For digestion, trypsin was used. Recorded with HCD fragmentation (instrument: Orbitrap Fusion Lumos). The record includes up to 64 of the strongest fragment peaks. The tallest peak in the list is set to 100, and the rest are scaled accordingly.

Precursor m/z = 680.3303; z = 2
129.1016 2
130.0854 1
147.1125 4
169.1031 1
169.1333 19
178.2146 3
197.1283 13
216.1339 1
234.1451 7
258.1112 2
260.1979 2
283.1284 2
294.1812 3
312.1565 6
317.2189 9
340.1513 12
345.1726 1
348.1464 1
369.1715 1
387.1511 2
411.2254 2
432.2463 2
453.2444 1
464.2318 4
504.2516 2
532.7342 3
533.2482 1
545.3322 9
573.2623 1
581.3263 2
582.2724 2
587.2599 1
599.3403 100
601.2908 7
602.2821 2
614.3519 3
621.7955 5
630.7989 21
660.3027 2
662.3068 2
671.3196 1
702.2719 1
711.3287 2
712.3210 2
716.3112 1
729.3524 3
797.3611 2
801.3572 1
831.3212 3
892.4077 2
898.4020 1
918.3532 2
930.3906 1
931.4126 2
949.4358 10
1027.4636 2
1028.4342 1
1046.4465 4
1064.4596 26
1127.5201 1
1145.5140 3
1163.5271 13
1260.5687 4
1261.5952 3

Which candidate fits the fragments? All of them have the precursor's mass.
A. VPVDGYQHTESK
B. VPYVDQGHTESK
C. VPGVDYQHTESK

(A)
The counts of b and y ions that match are 15 for A, 9 for B and 11 for C.

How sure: 99%
Annotation:
129.1016: y1-H2O
130.0854: y1-NH3
147.1125: y1
169.1333: a2
197.1283: b2
216.1339: y2-H2O
234.1451: y2
312.1565: internal-PVD
345.1726: y3-H2O
411.2254: b4
464.2318: y4
532.7342: y9++
573.2623: y10-H2O++
582.2724: y10++
601.2908: y5
621.7955: y11-H2O++
630.7989: y11++
671.3196: precursor-H2O++
711.3287: y6-H2O
712.3210: y6-NH3
729.3524: y6
892.4077: y7
931.4126: y8-H2O
949.4358: y8
1046.4465: y9-H2O
1064.4596: y9
1145.5140: y10-H2O
1163.5271: y10
1260.5687: y11